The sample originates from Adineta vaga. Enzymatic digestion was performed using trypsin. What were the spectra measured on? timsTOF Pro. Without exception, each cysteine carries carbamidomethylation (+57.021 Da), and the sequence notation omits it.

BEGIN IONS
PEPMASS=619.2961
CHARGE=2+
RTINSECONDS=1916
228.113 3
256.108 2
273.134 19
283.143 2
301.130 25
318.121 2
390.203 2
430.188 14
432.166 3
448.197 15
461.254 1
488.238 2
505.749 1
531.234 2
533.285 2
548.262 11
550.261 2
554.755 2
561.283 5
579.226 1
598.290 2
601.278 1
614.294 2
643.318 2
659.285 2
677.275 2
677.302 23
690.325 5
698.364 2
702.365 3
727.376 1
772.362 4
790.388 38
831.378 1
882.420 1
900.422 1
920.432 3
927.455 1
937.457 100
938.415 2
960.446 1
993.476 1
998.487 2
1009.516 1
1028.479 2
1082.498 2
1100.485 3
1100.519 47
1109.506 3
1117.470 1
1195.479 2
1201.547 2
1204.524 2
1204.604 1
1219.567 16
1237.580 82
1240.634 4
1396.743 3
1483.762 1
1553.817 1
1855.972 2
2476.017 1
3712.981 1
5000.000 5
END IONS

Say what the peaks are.
y4: 548.262
y5: 677.302
y6: 790.388
y7: 937.457
y8: 1100.519
b2: 301.130
b3: 448.197
b4: 561.283
b5: 690.325
y2-NH3: 318.121
y3-NH3: 432.166
y4-NH3: 531.234
y7-NH3: 920.432
b3-H2O: 430.188
a2: 273.134
a4: 533.285
parent: 1237.580
FIE internal: 390.203

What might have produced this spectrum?
HYFIEVNCR
Chance of being right: 99%

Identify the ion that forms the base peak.
The ion y7 gives the peak at m/z 937.457; it corresponds to the last 7 residues (FIEVNCR), charge 1+.

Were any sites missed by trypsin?
None.

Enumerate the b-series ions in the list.
b2, b3, b4 and b5.